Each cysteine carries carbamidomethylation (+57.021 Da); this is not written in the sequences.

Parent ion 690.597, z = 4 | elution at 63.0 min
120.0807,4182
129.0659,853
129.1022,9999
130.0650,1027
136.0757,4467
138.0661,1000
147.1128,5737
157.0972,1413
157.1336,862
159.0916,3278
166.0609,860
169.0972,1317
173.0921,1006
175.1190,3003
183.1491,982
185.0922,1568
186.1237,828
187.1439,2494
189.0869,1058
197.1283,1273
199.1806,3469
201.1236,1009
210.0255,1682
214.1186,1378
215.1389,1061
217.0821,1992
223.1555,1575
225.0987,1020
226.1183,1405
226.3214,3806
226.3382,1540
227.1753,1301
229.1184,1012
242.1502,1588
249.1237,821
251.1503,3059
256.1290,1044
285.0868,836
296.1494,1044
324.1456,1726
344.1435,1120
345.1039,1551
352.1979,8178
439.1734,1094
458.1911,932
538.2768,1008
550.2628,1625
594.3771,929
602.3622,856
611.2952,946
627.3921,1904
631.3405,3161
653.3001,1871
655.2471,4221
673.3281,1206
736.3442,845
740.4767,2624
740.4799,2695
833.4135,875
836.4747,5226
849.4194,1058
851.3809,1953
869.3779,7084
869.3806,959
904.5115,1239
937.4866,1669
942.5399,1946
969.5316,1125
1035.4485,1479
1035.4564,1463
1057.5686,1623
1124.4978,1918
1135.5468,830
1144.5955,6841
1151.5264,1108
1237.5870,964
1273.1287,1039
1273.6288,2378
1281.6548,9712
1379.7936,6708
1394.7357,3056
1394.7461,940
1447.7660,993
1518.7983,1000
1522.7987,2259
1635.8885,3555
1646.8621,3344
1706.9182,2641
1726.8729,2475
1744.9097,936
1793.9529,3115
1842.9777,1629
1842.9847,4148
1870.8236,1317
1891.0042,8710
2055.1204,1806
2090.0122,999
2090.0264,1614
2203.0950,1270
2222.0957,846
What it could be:
1. TLHWDTDPSALQLHSDSDLGRGPIK - confident
Modified residues: none
Calculated mass: 2758.3675 Da
Intensity explained: 55%
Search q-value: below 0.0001
Organism: Rattus norvegicus
Measured neutral mass: 2758.359 Da
Peak identities:
129.1022	y1-H2O
147.1128	y1
157.0972	int. PS-CO
159.0916	immonium W
185.0922	int. PS
187.1439	a2
189.0869	int. DT-CO
197.1283	b2-H2O
201.1236	int. DL-CO
215.1389	b2
217.0821	int. DT
223.1555	int. LH-CO
225.0987	int. HS
229.1184	int. DL
242.1502	int. LQ
251.1503	int. LH
256.1290	int. PSA
296.1494	int. HW-CO
324.1456	int. HW
352.1979	b3
439.1734	int. HWD
538.2768	b4
627.3921	y6
653.3001	b5
736.3442	b6-H2O
740.4767	y7
869.3779	b7
937.4866	y18-NH3²⁺
942.5399	y9
1035.4564	b9-H2O
1057.5686	y10
1124.4978	b10
1144.5955	y11
1237.5870	b11
1273.1287	y23²⁺
1273.6288	y23²⁺ isotope
1281.6548	y12
1394.7357	y13
1522.7987	y14
1635.8885	y15
1706.9182	y16
1793.9529	y17
1891.0042	y18
2222.0957	y21
Another precursor seems to contribute: ILPVQAIRPGYHYICLR, 3+, precursor 690.39. Ions: y1 175.1190, b2 227.1753, y11 1447.7660, y12 1518.7983, y13 1646.8621, y15 1842.9777

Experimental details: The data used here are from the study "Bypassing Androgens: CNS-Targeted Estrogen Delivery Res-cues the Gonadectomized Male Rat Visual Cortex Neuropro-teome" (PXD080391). Sample from Rattus norvegicus. Sample conditions: strain: Brown Norway; material: visual cortex; treatment: orchiectomy. The proteins underwent trypsin digestion. Acquired on Orbitrap Exploris 480.